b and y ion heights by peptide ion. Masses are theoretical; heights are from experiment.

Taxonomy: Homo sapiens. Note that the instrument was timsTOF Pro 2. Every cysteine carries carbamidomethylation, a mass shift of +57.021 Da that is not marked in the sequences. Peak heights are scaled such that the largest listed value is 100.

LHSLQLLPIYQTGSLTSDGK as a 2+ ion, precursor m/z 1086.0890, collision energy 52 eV
319.161: 4 = y3
338.182: 30 = b3
451.266: 25 = b4
507.241: 34 = y5
579.325: 4 = b5
620.325: 36 = y6
692.409: 36 = b6
764.378: 58 = y8
805.493: 100 = b7
865.426: 37 = y9
902.546: 42 = b8
993.485: 57 = y10
1156.548: 30 = y11
1269.632: 36 = y12
1306.752: 29 = b11
1366.685: 40 = y13

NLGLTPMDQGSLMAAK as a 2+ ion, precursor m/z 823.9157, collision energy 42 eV
228.134: 50 = b2
285.156: 100 = b3
420.228: 53 = y4
499.287: 76 = b5
533.312: 4 = y5
620.344: 61 = y6
677.365: 46 = y7
805.424: 31 = y8
920.451: 3 = y9
1051.491: 36 = y10
1148.544: 36 = y11
1249.592: 31 = y12

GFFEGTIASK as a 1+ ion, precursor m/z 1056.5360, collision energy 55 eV
305.182: 49 = y3
418.266: 66 = y4
481.208: 100 = b4
519.314: 72 = y5
538.230: 56 = b5
576.335: 49 = y6
639.277: 85 = b6
705.378: 45 = y7
752.361: 54 = b7
852.446: 88 = y8

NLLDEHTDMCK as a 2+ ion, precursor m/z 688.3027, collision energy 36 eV
307.143: 95 = y2
438.184: 96 = y3
553.211: 100 = y4
585.288: 79 = b5
654.259: 49 = y5
791.317: 50 = y6
920.360: 60 = y7
938.421: 26 = b8
1035.387: 39 = y8
1148.471: 40 = y9

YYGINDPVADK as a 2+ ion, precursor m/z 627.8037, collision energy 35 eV
262.140: 31 = y2
327.134: 59 = b2
333.177: 47 = y3
384.155: 21 = b3
432.245: 11 = y4
497.239: 52 = b4
529.298: 100 = y5
644.325: 54 = y6
726.309: 13 = b6
758.368: 61 = y7
823.362: 25 = b7
871.452: 23 = y8
928.473: 57 = y9
1091.537: 8 = y10

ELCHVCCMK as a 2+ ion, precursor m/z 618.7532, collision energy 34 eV
243.134: 56 = b2
438.184: 30 = y3
540.224: 40 = b4
598.215: 51 = y4
639.292: 62 = b5
697.283: 32 = y5
799.323: 21 = b6
834.342: 100 = y6
959.353: 23 = b7
994.373: 35 = y7
1107.457: 35 = y8

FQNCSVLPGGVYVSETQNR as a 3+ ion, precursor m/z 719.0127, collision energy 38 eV
518.268: 56 = y4
647.311: 84 = y5
653.823: 63 = y12(2+)
734.343: 100 = y6
833.411: 88 = y7
849.392: 96 = b7
996.474: 76 = y8
1060.488: 40 = b10
1159.556: 34 = b11
1209.586: 34 = y11
1306.639: 74 = y12

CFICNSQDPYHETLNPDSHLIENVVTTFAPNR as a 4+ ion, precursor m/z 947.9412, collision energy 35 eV
308.106: 51 = b2
386.215: 54 = y3
403.711: 53 = y7(2+)
457.252: 79 = y4
581.221: 82 = b4
604.320: 37 = y5
705.368: 58 = y6
806.416: 100 = y7
905.484: 18 = y8
1046.430: 68 = b17(2+)
1247.638: 64 = y11
1442.637: 41 = b24(2+)